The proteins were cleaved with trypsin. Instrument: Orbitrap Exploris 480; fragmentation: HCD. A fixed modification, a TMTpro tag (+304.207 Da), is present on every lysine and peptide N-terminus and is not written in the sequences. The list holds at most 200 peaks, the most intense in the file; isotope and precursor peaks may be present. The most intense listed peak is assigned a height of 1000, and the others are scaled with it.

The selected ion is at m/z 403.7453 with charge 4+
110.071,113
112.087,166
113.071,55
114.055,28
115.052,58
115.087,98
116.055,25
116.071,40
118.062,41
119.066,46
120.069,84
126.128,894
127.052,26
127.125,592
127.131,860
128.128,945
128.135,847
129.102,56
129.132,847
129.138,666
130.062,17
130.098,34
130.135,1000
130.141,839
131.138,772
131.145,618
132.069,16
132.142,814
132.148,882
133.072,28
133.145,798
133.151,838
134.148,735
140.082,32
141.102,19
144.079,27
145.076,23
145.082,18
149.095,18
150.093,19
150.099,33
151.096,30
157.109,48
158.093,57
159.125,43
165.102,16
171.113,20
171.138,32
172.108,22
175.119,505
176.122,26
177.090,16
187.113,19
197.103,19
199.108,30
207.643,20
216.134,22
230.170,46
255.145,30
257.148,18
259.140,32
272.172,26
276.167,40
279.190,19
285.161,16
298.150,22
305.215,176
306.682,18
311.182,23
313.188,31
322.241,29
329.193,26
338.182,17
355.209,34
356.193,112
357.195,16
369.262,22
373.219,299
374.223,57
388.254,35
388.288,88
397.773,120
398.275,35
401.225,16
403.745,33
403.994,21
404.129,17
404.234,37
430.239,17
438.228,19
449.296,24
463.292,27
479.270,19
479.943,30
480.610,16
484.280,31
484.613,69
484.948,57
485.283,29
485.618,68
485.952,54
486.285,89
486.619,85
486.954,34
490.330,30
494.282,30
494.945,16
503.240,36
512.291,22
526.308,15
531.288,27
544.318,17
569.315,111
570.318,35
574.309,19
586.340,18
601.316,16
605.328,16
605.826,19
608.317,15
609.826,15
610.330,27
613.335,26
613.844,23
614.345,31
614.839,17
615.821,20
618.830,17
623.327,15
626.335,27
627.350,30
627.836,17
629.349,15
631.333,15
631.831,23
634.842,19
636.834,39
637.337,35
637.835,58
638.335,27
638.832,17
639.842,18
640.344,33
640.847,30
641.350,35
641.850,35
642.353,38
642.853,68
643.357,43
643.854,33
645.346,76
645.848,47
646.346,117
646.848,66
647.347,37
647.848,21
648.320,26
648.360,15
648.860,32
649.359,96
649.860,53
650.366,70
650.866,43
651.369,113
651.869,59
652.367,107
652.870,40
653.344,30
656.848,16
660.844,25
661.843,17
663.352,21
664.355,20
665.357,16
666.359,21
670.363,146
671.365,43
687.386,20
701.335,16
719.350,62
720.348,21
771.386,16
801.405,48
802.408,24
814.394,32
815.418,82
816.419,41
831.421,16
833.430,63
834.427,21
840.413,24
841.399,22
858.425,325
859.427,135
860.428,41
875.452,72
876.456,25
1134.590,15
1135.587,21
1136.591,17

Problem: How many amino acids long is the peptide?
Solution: The peptide has 9 residues.

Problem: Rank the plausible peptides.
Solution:
1. KGMTGRPTR (confidence 99%)

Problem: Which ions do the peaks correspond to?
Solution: imm R-NH3 112.087, tag reporter 126.128, tag reporter 127.125, tag reporter 127.131, tag reporter 128.128, tag reporter 128.135, tag reporter 129.132, tag reporter 129.138, tag reporter 130.135, tag reporter 130.141, tag reporter 131.138, tag reporter 131.145, tag reporter 132.142, tag reporter 132.148, tag reporter 133.145, tag reporter 133.151, tag reporter 134.148, y1-H2O 157.109, y1-NH3 158.093, y1 175.119, y1 iso1 176.122, y3++ 187.113, y2-NH3 259.140, y2 276.167, y5-NH3++ 285.161, intact tag 305.215, int(GRP) 311.182, y3-H2O 355.209, y3-NH3 356.193, y3-NH3 iso1 357.195, b1++ 369.262, y3 373.219, y3 iso1 374.223, b2++ 397.773, b2++ iso1 398.275, parent++++ 403.745, parent++++ iso1 403.994, y8++ 438.228, b3++ 463.292, y4-NH3 512.291, y5-NH3 569.315, y5-NH3 iso1 570.318, y5 586.340, y6-NH3 670.363, y6-NH3 iso1 671.365, y6 687.386, y7-NH3 801.405, y7-NH3 iso1 802.408, y8-NH3 858.425, y8-NH3 iso1 859.427, y8-NH3 iso2 860.428, y8 875.452, y8 iso1 876.456

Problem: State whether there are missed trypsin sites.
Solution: Yes, 1: after K1.